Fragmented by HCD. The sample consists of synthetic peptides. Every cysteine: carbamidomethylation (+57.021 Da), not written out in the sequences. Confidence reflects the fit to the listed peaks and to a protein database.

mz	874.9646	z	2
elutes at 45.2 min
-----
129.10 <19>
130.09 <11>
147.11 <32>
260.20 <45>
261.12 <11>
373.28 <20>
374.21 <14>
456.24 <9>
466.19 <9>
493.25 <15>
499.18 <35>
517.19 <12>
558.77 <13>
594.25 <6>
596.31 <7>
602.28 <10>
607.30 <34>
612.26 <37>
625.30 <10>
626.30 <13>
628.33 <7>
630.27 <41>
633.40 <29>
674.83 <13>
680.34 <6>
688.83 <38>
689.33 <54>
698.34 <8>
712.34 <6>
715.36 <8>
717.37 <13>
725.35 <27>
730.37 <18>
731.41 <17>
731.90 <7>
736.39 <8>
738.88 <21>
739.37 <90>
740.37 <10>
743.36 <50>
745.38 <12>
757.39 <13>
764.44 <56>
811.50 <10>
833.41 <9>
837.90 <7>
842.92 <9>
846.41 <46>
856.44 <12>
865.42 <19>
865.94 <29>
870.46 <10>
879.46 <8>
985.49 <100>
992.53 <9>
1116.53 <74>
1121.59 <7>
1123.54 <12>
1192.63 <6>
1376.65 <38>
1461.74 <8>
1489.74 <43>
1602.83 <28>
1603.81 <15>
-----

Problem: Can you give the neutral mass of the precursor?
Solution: The expression (m/z − 1.00728) × 2 evaluates to 1747.915 Da.

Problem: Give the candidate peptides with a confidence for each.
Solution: ASERLAEIDMPYLLK, 0.99

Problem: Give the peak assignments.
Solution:
- 129.10: y1-H2O
- 130.09: y1-NH3
- 147.11: y1
- 260.20: y2
- 261.12: int. PY
- 373.28: y3
- 374.21: int. PYL
- 493.25: b9(2+)
- 558.77: b10(2+)
- 607.30: b11(2+)
- 628.33: b6
- 633.40: y5
- 688.83: b12(2+)
- 689.33: b12(2+) 13C
- 731.41: y12(2+)
- 739.37: b7-H2O
- 740.37: b7-NH3
- 745.38: b13(2+)
- 757.39: b7
- 764.44: y6
- 870.46: b8
- 879.46: y7
- 985.49: b9
- 992.53: y8
- 1116.53: b10
- 1121.59: y9
- 1192.63: y10
- 1376.65: b12
- 1461.74: a13
- 1489.74: b13
- 1602.83: b14

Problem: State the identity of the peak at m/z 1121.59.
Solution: Identity of m/z 1121.59: y9 - the last 9 residues (EIDMPYLLK), charge 1+.

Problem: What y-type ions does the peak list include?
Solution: y1, y2, y3, y5, y6, y7, y8, y9, y10 and y12.